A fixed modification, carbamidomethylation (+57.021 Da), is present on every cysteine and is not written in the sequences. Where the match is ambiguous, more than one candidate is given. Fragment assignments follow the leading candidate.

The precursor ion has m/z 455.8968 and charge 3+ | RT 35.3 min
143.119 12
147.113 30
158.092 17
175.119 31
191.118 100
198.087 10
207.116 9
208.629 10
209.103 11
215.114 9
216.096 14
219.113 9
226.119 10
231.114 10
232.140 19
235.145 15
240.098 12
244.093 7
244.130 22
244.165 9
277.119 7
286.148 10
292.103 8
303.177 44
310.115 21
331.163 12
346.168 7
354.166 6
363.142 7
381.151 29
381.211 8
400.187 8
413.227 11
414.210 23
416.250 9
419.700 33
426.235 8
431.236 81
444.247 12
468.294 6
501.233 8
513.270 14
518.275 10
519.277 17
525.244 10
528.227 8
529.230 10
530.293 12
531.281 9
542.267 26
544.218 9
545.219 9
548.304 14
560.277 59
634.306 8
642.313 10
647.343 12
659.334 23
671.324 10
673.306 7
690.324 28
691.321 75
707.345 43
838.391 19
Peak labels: 158.092 = y1-17, 175.119 = y1, 198.087 = internal SQ-18, 215.114 = y2-17, 216.096 = internal SQ, 226.119 = b2-18, 232.140 = y2, 244.130 = b2, 277.119 = internal FE, 286.148 = y3-17, 303.177 = y3, 331.163 = b3, 413.227 = y4-18, 414.210 = y4-17, 416.250 = a4, 426.235 = b4-18, 431.236 = y4, 444.247 = b4, 513.270 = b5-18, 531.281 = b5, 542.267 = y5-18, 560.277 = y5, 642.313 = b6-17, 659.334 = b6, 690.324 = y6-17, 707.345 = y6
Interpretation: KDSISQFEQAGR
How sure: 0.99
Mods: none | Chemical formula: C57H92N18O21 | Precursor error: +0.1 ppm | Explained intensity: 48% | Bond coverage: 10 of 11 | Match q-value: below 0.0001 | Organism: Cupriavidus metallidurans | Measured neutral mass: 1364.669 Da

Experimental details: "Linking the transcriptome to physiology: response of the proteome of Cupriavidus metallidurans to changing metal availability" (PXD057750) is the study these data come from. Species of origin: Cupriavidus metallidurans CH34. The sample: medium: Tris-buffered mineral salt medium with sodium gluconate. The sample was digested using trypsin. Fragment spectra were generated by HCD and measured on Orbitrap Exploris 480.